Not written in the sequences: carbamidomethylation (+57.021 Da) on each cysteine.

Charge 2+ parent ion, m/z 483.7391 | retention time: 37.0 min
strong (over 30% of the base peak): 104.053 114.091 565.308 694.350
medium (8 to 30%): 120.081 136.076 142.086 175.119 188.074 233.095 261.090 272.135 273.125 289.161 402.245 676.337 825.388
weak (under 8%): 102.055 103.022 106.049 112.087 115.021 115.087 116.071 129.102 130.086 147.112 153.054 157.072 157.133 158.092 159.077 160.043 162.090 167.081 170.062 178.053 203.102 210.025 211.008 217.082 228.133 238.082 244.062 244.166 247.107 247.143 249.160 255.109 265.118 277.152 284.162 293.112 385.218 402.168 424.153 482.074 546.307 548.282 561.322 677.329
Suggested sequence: [Acetyl]-VMEYINR
Estimated probability: 0.99
PTMs: acetylation on the N-terminus; Chemical formula: C42H67N11O13S; Backbone bonds with an ion: 6 of 6; Protein match: Clathrin heavy chain 1 (CLTC, Q00610); Residues whose order the peaks leave open: none
Ions assigned:
102.06,immonium E
104.05,immonium M
112.09,immonium R-NH3
114.09,a1
136.08,immonium Y
142.09,b1
158.09,y1-NH3
175.12,y1
228.13,IN internal
233.10,ME-CO internal
249.16,YI-CO internal
261.09,ME internal
265.12,EY-CO internal
272.14,y2-NH3
273.13,b2
277.15,YI internal
289.16,y2
293.11,EY internal
385.22,y3-NH3
402.17,b3
402.25,y3
424.15,MEY internal
548.28,y4-NH3
565.31,y4
676.34,y5-H2O
677.33,y5-NH3
694.35,y5
825.39,y6

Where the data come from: Species of origin: Homo sapiens. Recorded for this sample: run type: fraction series; material: post-mortem brain tissue; clinical group: dementia; fraction: ERLIC fraction 05. The digest was prepared with trypsin. Fragmented by HCD.